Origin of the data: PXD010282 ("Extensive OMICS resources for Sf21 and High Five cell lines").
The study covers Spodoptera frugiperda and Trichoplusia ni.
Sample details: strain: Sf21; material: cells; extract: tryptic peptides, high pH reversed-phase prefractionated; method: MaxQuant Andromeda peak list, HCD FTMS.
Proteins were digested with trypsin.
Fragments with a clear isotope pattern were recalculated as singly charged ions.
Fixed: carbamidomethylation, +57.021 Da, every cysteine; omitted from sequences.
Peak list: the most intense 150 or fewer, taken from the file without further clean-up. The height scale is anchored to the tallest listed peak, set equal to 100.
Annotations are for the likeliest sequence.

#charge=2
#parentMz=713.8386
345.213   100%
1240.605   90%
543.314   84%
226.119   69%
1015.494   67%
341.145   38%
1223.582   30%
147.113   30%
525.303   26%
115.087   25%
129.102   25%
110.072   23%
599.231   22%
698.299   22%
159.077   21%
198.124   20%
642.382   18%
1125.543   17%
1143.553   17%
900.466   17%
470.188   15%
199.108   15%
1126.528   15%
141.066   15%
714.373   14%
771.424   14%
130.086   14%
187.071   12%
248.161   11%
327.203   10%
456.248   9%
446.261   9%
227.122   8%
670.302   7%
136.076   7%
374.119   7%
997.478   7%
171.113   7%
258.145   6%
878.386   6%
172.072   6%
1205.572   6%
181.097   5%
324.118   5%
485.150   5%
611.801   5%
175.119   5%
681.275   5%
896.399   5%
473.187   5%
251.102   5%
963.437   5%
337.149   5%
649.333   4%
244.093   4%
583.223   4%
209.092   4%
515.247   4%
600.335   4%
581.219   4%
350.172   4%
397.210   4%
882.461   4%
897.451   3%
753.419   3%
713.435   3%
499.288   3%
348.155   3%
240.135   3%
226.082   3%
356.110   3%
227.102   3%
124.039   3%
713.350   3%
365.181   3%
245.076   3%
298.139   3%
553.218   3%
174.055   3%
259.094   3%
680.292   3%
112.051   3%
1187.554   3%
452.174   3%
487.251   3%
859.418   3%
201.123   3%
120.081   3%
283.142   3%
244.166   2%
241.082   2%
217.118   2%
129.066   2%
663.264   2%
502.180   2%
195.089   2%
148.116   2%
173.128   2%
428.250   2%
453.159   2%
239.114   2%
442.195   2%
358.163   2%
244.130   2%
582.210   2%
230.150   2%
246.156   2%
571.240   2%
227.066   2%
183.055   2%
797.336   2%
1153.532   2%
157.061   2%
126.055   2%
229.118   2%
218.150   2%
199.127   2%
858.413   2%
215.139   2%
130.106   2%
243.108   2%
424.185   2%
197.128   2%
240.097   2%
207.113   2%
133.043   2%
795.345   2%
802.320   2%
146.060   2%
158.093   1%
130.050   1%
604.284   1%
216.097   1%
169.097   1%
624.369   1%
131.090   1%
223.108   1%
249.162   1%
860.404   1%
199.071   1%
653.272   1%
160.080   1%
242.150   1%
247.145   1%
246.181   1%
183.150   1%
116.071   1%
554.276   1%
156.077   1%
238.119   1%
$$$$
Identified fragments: 129.102 y(1)-H2O; 130.086 y(1)-NH3; 130.106 y(1)-H2O+i; 131.090 y(1)-NH3+i; 147.113 y(1); 148.116 y(1)+i; 159.077 a(2); 160.080 a(2)+i; 171.113 PT-CO internal; 181.097 PT-H2O internal; 187.071 b(2); 197.128 VP internal; 198.124 PQ-CO internal; 199.108 PT internal; 199.127 PQ-CO internal+i; 201.123 EV-CO internal; 209.092 EP-H2O internal; 216.097 QD-CO internal; 226.119 PQ internal; 227.066 DE-H2O internal; 227.102 EP internal; 227.122 PQ internal+i; 229.118 EV internal; 230.150 y(2)-H2O; 241.082 EE-H2O internal; 244.093 QD internal; 245.076 DE internal; 248.161 y(2); 249.162 y(2)+i; 259.094 EE internal; 327.203 y(3)-H2O; 341.145 PQD internal; 345.213 y(3); 356.110 DEE-H2O internal; 358.163 EEV internal; 374.119 DEE internal; 397.210 PTPT internal; 428.250 y(4)-H2O; 446.261 y(4); 470.188 EPQD internal; 473.187 DEEV internal; 502.180 QDEE internal; 525.303 y(5)-H2O; 543.314 y(5); 599.231 PQDEE internal; 611.801 y(11)-H2O(2+); 624.369 y(6)-H2O; 642.382 y(6); 698.299 PQDEEV internal; 753.419 y(7)-H2O; 771.424 y(7); 882.461 y(8)-H2O; 900.466 y(8); 997.478 y(9)-H2O; 1015.494 y(9); 1125.543 y(10)-H2O; 1126.528 y(10)-NH3; 1143.553 y(10); 1223.582 y(11)-NH3; 1240.605 y(11)
Peptide: GEPQDEEVPTPTK
Conf.: very strong, 99%
Error: +0.2 ppm | Measured neutral mass: 1425.663 Da | Order not shown by the fragments: G1-E2